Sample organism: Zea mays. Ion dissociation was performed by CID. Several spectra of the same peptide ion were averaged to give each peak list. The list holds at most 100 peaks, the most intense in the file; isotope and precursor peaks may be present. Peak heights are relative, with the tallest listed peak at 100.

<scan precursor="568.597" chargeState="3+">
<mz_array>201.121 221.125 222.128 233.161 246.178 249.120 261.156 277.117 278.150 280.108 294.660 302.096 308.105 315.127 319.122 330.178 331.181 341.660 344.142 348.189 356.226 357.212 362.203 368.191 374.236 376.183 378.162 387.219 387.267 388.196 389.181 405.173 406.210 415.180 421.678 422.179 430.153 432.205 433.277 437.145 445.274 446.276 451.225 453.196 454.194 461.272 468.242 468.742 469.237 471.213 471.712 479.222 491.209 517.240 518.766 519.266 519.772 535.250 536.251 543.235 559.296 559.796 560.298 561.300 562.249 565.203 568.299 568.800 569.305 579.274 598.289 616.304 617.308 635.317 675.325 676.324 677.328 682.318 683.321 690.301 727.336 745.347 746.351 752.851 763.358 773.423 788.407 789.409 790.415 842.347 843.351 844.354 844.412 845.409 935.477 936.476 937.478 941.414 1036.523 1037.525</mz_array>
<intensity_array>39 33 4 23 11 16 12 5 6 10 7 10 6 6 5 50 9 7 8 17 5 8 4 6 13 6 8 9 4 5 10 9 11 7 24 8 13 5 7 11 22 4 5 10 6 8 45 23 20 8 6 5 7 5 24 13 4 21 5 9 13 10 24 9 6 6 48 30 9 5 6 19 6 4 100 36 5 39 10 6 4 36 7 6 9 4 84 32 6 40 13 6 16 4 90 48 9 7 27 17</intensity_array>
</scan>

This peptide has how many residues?
Residue count: 14.

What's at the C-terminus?
Lysine, K.

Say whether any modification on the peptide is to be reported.
Yes, modified as follows: carbamidomethylation on C9.

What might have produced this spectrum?
EAGKTFEVC(+57.02)FEQMK
Certainty: 0.99

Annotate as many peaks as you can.
- y2+, 278.15
- y5++, 341.66
- b4-H2O+, 368.19
- int FEV, 376.18
- int TFE, 378.16
- y3-H2O+, 388.20
- y3-NH3+, 389.18
- int FEQ, 405.17
- y3+, 406.21
- y6++, 421.68
- y6++ iso1, 422.18
- int C(+57.02)FE, 437.15
- b5-H2O+, 469.24
- y7++, 471.21
- y7++ iso1, 471.71
- y4-H2O+, 517.24
- y4+, 535.25
- y4+ iso1, 536.25
- int C(+57.02)FEQ, 565.20
- b6-H2O+, 616.30
- b6-H2O+ iso1, 617.31
- y5+, 682.32
- y5+ iso1, 683.32
- b7-H2O+, 745.35
- b7-H2O+ iso1, 746.35
- b7+, 763.36
- y6+, 842.35
- y6+ iso1, 843.35
- y6+ iso2, 844.35
- b8-H2O+, 844.41
- b8-H2O+ iso1, 845.41
- y7+, 941.41

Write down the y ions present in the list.
y2, y3, y4, y5, y6 and y7.

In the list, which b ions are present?
b7.

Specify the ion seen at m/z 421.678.
m/z: 421.678 | Ion: y6++ | Description: the last 6 residues (CFEQMK), charge 2+